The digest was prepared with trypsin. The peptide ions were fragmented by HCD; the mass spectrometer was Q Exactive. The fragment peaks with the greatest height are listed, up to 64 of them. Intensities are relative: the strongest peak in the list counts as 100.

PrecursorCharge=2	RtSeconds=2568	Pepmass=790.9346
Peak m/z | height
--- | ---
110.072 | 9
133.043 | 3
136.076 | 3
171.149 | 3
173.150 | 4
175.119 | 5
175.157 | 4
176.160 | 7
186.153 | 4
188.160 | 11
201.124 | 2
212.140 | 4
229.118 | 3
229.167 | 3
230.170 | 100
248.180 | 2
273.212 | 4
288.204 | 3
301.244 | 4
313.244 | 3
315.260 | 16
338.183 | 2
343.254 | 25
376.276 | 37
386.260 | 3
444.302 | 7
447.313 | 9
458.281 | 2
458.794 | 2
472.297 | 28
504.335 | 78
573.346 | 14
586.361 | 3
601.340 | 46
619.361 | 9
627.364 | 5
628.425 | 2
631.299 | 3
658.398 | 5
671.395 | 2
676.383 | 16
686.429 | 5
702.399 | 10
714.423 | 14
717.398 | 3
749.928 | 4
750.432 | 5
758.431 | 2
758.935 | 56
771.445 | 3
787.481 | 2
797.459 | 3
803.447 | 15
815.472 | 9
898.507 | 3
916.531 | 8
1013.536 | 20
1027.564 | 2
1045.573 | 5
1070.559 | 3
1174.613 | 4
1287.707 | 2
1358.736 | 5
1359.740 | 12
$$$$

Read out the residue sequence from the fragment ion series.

Given a precursor m/z of 790.9346 and a charge of 2+, the neutral mass equals 1579.855 Da.

The y series is read from the C-terminus and starts from water plus a proton (19.018):
y1 376.276: +357.258 = K(+229.16)
y2 447.313: +71.037 = A
y3 504.335: +57.022 = G
y4 619.361: +115.026 = D
MH+ - last y ion: 961.50 = a gap, left open

b series, N-terminal end first, starting from the mass of a proton (1.007):
b1 343.254: +342.247 = L/I with the terminal +229.16
b2 472.297: +129.043 = E
b3 601.340: +129.043 = E
b4 714.423: +113.083 = L/I
b5 815.472: +101.049 = T

From b 815.472, y 619.361 and the neutral mass: 147.04 = M(+15.99)

(tmt)-LEEITM(ox)DGAK(tmt) matches; calculated mass 1579.853 Da. The masses do not tell L from I, so that choice is not read from the ladders.

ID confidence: 99%
Fragment annotation: intact tag = 230.170 | a1 = 315.260 | b1 = 343.254 | y1 = 376.276 | a2 = 444.302 | y2 = 447.313 | b2 = 472.297 | y3 = 504.335 | a3 = 573.346 | b3 = 601.340 | y4 = 619.361 | a4 = 686.429 | y5-64 = 702.399 | b4 = 714.423 | precursor-64^2 = 758.935 | a5 = 787.481 | b5-18 = 797.459 | y6-64 = 803.447 | b5 = 815.472 | b6-64 = 898.507 | y7-64 = 916.531 | b7-64 = 1013.536 | y8-64 = 1045.573 | b8-64 = 1070.559 | y9-64 = 1174.613